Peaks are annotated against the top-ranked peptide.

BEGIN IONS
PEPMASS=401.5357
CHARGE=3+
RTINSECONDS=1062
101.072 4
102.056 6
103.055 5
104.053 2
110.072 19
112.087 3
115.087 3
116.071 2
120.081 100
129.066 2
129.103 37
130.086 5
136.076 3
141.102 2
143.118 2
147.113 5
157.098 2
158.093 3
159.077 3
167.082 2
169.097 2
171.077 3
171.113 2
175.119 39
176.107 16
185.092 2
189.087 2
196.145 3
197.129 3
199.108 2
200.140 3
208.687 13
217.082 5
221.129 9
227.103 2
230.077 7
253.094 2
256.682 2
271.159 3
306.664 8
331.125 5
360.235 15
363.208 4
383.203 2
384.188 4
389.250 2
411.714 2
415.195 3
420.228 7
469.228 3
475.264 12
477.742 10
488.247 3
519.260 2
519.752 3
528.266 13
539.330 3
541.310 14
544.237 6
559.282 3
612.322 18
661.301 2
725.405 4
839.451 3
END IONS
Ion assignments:
m/z 175.119: y1 +R
m/z 360.235: y3 +GK
m/z 475.264: y4 +D
m/z 612.322: y5 +H
m/z 306.664: y5²⁺
m/z 725.405: y6 +L
m/z 363.208: y6²⁺
m/z 839.451: y7 +N
m/z 420.228: y7²⁺
m/z 477.742: y8²⁺ +D
m/z 528.266: y9²⁺ +T
m/z 158.093: y1-NH3
m/z 411.714: y7-NH3²⁺
m/z 469.228: y8-NH3²⁺
m/z 519.260: y9-H2O²⁺
m/z 519.752: y9-NH3²⁺
m/z 221.129: a2
m/z 189.087: TD-CO internal
m/z 217.082: TD internal
m/z 230.077: DN internal
m/z 253.094: HD internal
m/z 331.125: TDN internal
m/z 110.072: imm H
m/z 112.087: imm R-NH3
m/z 120.081: imm F
Peptide: FTDNLHDGKR
Estimated confidence: very high, 99%
Chemical formula: C51H79N17O17
Precursor error: +1.1 ppm
Matched intensity: 62%
Bond coverage: 8 of 9
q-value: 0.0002
Stretches of unproven order: G8-K9

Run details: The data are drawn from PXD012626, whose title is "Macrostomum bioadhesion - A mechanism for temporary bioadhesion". The material is from Macrostomum lignano. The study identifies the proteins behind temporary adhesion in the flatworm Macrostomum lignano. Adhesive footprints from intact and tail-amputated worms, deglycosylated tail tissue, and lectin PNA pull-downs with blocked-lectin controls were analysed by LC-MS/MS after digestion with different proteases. Protein cleavage by trypsin. Mass spectrometer: Q Exactive. Fragmentation method: HCD.